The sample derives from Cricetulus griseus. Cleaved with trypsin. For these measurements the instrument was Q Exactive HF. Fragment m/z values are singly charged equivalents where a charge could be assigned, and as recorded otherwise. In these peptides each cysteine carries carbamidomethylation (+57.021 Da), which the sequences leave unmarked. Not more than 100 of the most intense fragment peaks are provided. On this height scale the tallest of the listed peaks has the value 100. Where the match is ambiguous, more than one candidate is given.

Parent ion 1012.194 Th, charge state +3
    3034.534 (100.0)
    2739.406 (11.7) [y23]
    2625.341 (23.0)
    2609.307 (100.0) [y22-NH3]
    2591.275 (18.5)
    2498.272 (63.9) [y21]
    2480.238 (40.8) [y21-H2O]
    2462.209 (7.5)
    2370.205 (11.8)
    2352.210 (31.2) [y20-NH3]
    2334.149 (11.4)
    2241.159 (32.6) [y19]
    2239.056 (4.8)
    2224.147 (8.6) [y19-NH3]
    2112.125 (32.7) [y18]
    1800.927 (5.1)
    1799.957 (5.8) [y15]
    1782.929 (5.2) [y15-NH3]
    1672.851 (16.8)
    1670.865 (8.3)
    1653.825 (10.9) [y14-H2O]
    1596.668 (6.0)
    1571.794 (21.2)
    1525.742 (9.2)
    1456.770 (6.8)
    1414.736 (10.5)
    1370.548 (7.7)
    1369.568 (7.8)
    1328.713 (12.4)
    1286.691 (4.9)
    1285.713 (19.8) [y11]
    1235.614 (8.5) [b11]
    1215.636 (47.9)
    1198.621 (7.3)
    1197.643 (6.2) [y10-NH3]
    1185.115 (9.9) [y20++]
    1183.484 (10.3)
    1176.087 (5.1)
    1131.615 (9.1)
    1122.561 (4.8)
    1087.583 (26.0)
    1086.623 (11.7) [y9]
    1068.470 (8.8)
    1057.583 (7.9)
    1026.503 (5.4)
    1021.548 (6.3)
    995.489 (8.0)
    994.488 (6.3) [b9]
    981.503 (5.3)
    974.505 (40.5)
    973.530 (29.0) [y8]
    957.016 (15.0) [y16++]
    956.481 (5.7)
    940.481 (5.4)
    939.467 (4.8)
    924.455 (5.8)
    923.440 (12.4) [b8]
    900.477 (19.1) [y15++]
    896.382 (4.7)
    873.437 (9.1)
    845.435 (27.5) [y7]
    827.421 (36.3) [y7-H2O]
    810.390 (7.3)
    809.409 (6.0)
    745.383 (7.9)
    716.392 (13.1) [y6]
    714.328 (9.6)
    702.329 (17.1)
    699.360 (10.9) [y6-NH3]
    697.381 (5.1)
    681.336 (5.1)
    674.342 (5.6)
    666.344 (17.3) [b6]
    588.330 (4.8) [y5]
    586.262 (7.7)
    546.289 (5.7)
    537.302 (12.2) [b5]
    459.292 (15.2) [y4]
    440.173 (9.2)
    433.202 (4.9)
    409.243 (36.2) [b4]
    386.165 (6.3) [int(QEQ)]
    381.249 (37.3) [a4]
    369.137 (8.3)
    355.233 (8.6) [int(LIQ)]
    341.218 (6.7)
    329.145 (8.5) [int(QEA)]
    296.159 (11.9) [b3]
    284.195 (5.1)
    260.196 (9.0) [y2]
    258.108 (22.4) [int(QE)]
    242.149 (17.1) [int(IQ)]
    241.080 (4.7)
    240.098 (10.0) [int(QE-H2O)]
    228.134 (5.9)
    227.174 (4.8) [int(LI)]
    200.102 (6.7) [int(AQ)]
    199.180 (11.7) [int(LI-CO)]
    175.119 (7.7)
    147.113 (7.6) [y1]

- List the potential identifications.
    (-17.03)-QALIQEQEAQIKEQEAQIKEQEAQIK	almost certain, 99%

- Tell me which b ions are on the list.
  b3, b4, b5, b6, b8, b9 and b11.

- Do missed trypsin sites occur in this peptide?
  The chain stayed uncut after K12 and K19, which makes 2.

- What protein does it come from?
  Bone marrow stromal antigen 2 (Bst2, Q6WRU0), residues 114 to 139; it is shared, with other genes numbering 2.